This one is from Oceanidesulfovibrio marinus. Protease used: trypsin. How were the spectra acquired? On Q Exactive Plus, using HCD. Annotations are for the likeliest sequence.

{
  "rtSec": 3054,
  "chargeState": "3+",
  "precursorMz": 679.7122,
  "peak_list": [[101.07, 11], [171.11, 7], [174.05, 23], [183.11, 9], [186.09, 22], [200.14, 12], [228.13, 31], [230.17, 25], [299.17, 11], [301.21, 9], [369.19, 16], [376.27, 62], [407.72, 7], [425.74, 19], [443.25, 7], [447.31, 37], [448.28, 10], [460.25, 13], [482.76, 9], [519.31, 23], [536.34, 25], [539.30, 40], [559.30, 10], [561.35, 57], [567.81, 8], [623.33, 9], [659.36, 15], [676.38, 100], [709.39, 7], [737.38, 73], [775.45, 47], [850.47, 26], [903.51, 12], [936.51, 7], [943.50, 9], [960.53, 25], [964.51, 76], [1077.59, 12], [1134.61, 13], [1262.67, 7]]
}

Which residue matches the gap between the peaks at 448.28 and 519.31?
Here the gap is 71.03, a match for alanine (A) with its residue mass of 71.04.

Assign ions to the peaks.
immonium Q at 101.07 | LG internal at 171.11 | GQ internal at 186.09 | LN-CO internal at 200.14 | LN internal at 228.13 | whole tag at 230.17 | LGQ internal at 299.17 | b1 at 301.21 | y1 at 376.27 | y6-H2O(2+) at 443.25 | y2 at 447.31 | b2 at 448.28 | b3 at 519.31 | y3 at 561.35 | y4-NH3 at 659.36 | y4 at 676.38 | a4 at 709.39 | b4 at 737.38 | y5 at 775.45 | b5 at 850.47 | y6 at 903.51 | a6 at 936.51 | y7-NH3 at 943.50 | y7 at 960.53 | b6 at 964.51 | b7 at 1077.59 | b8 at 1134.61 | b9 at 1262.67

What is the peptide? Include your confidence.
[TMT6plex]-AFAW[Dioxidation]LNLGQVDNAK[TMT6plex]
Estimated confidence: 90%

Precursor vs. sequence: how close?
The error is +2.5 ppm, given a calculated m/z of 679.7105.

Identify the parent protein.
Tetratricopeptide repeat protein (E8L03_02390, A0ABX6NB77), residues 154 to 167; it is shared, with other genes numbering 1.

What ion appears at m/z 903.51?
The signal at m/z 903.51 is annotated y6: the last 6 residues (QVDNAK), charge 1+.